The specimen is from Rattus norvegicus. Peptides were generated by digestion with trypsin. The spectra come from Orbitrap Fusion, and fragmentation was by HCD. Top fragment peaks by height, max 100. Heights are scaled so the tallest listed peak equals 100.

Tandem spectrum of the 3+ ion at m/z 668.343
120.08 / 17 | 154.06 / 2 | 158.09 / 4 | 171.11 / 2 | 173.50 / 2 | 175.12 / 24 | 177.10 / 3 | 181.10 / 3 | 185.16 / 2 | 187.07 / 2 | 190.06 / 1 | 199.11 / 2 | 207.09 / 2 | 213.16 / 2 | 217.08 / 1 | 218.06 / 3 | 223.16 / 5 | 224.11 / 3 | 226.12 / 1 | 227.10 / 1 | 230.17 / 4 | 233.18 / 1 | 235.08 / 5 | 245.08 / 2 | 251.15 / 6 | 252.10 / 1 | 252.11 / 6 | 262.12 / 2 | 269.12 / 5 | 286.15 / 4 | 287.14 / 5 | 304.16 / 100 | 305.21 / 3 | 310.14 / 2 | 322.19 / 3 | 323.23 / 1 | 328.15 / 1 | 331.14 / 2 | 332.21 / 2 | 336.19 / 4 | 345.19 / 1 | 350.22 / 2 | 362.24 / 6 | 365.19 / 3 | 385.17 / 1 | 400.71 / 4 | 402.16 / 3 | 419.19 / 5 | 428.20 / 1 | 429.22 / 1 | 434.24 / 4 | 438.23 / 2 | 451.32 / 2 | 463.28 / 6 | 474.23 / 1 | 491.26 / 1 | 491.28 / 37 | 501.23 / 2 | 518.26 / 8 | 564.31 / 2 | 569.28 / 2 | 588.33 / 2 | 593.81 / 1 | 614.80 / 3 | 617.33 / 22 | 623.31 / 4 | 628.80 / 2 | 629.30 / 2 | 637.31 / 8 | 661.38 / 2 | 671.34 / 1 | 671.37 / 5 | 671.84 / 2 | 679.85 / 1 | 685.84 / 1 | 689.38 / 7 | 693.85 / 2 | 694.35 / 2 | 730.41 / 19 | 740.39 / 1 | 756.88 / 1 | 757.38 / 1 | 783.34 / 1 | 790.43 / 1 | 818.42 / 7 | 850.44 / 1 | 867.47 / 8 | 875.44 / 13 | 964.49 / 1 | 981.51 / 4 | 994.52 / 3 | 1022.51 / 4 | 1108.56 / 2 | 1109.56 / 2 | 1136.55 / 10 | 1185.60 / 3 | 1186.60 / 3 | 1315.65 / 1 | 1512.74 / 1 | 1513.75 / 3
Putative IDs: {"(tmtpro)-GEPTEGFNHLVVDER": "99%"}
Modifications: a TMTpro tag on the N-terminus
Monoisotopic mass: 2002.0081 Da
Protein's organism: Rattus norvegicus
Measured neutral mass: 2002.007 Da
Order not shown by the fragments: none
Annotation: imm(F) = 120.08, y1-NH3+ = 158.09, int PT-CO = 171.11, y1+ = 175.12, int PT-H2O = 181.10, int LV-CO = 185.16, int EG = 187.07, int PT = 199.11, int LV = 213.16, int DE-CO = 217.08, int HL-CO = 223.16, int NH-CO = 224.11, int EP = 227.10, int DE = 245.08, int HL = 251.15, int NH = 252.11, int FN = 262.12, y2-H2O+ = 286.15, y2-NH3+ = 287.14, y2+ = 304.16, whole tag = 305.21, int EPT-H2O = 310.14, int EPT = 328.15, int HLV = 350.22, b1+ = 362.24, int NHL = 365.19, int PTEG = 385.17, y3-NH3+ = 402.16, y3+ = 419.19, y7++ = 434.24, a2+ = 463.28, y8++ = 491.26, b2+ = 491.28, y4-NH3+ = 501.23, y4+ = 518.26, b3+ = 588.33, y5+ = 617.33, b9-NH3++ = 628.80, b9-NH3++ iso1 = 629.30, b9++ = 637.31, a4+ = 661.38, b4-H2O+ = 671.37, b4+ = 689.38, b10++ = 693.85, b10++ iso1 = 694.35, y6+ = 730.41, y13++ = 756.88, y13++ iso1 = 757.38, a5+ = 790.43, b5+ = 818.42, b13++ = 850.44, y7+ = 867.47, b6+ = 875.44, y8-NH3+ = 964.49, y8+ = 981.51, a7+ = 994.52, b7+ = 1022.51, a8+ = 1108.56, a8+ iso1 = 1109.56, b8+ = 1136.55, y10+ = 1185.60, y10+ iso1 = 1186.60, y13+ = 1512.74